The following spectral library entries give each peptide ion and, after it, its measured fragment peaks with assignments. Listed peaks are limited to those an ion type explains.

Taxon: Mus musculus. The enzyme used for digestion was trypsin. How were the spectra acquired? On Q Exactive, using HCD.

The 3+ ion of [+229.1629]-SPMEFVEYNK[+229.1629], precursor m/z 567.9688
102.055; 0.16 "imm(E)" / 104.053; 0.04 "imm(M)" / 120.081; 1.00 "imm(F)" /
136.075; 0.51 "imm(Y)" / 201.123; 0.05 "int(VE-CO)" / 219.149; 0.07 "int(FV-CO)" /
229.100; 0.03 "int(PM)" / 229.118; 0.06 "int(VE)" / 230.170; 0.69 "tag ion" /
247.144; 0.03 "int(FV)" / 289.206; 0.06 "a1" / 317.201; 0.25 "b1" /
358.142; 0.04 "int(PME)" / 376.275; 0.57 "y1" / 386.258; 0.03 "a2" /
414.253; 0.02 "b2" / 473.291; 0.09 "y2-NH3" / 490.317; 0.42 "y2" /
505.209; 0.02 "int(PMEF)" / 517.299; 0.06 "a3" / 545.294; 0.20 "b3" /
636.354; 0.02 "y3-NH3" / 646.341; 0.17 "a4" / 653.380; 0.32 "y3" /
674.336; 0.95 "b4" / 764.412; 0.07 "y4-H2O" / 765.399; 0.02 "y4-NH3" /
782.422; 0.21 "y4" / 793.409; 0.17 "a5" / 803.391; 0.02 "b5-H2O" /
821.404; 0.51 "b5" / 881.493; 0.02 "y5" / 892.477; 0.03 "a6" /
920.472; 0.06 "b6" / 1049.515; 0.06 "b7"
Reliability: firm

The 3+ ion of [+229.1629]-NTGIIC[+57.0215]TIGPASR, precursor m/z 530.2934
112.087; 0.04 "imm(R-NH3)" / 133.043; 0.23 "imm(C(cam))" / 141.102; 0.03 "int(PA-CO)" /
155.081; 0.08 "int(GP)" / 158.092; 0.06 "y1-NH3" / 169.097; 0.04 "int(PA)" /
175.119; 0.20 "y1" / 215.624; 0.05 "y4^2+" / 226.118; 0.08 "int(GPA)" /
230.170; 0.08 "tag ion" / 234.090; 0.04 "int(C[+57.0215]T-CO)" / 244.075; 0.05 "int(C[+57.0215]T-H2O)" /
245.124; 0.06 "y2-NH3" / 256.128; 0.02 "int(PAS)" / 262.085; 0.04 "int(C[+57.0215]T)" /
262.150; 0.05 "y2" / 274.122; 0.01 "int(IC[+57.0215])" / 313.150; 0.03 "int(GPAS)" /
316.161; 0.01 "y3-NH3" / 333.187; 0.05 "y3" / 344.213; 0.07 "b1" /
413.213; 0.07 "y4-NH3" / 417.265; 0.02 "a2" / 430.240; 0.22 "y4" /
445.260; 0.10 "b2" / 469.251; 0.03 "y5-H2O" / 470.235; 0.14 "y5-NH3" /
474.286; 0.03 "a3" / 484.271; 0.03 "b3-H2O" / 487.261; 0.69 "y5" /
502.281; 0.78 "b3" / 583.320; 0.01 "y6-NH3" / 587.370; 0.34 "a4" /
598.339; 0.01 "b4-NH3" / 600.344; 0.23 "y6" / 615.365; 1.00 "b4" /
683.383; 0.02 "y7-H2O" / 700.453; 0.03 "a5" / 701.392; 0.22 "y7" /
728.448; 0.25 "b5" / 843.411; 0.01 "y8-H2O" / 860.485; 0.02 "a6" /
861.422; 0.17 "y8" / 888.478; 0.05 "b6" / 971.515; 0.05 "b7-H2O" /
974.504; 0.02 "y9" / 989.526; 0.03 "b7"
Reliability: firm